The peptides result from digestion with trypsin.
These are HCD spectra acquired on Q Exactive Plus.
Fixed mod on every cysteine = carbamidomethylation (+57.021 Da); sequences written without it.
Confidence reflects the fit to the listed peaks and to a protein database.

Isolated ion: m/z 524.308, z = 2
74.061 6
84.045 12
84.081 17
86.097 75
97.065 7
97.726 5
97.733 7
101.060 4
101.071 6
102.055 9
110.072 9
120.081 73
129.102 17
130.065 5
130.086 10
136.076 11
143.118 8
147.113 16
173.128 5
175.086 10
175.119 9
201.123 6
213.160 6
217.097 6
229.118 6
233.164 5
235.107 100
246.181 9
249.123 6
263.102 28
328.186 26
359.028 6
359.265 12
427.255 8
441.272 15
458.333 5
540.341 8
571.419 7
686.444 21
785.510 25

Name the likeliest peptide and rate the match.
DFVDLVLVK
ID confidence: firm
Other possibilities: none in contention

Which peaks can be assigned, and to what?
* 235.107 = a2
* 86.097 = imm L/I
* 120.081 = imm F
* 263.102 = b2
* 328.186 = internal VDL
* 785.510 = y7
* 686.444 = y6
* 84.081 = imm K-NH3
* 129.102 = y1-H2O
* 147.113 = y1
* 441.272 = internal DLVL
* 359.265 = y3
* 130.086 = y1-NH3
* 246.181 = y2
* 427.255 = internal VDLV
* 571.419 = y5
* 201.123 = internal DL-CO
* 213.160 = internal LV
* 229.118 = internal DL
* 458.333 = y4

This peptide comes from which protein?
StAR-related lipid transfer protein 5 (Stard5, Q9EPQ7), residues 115 to 123.

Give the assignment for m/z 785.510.
The peak at m/z 785.510 is y7: the last 7 residues (VDLVLVK), charge 1+.

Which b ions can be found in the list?
b2.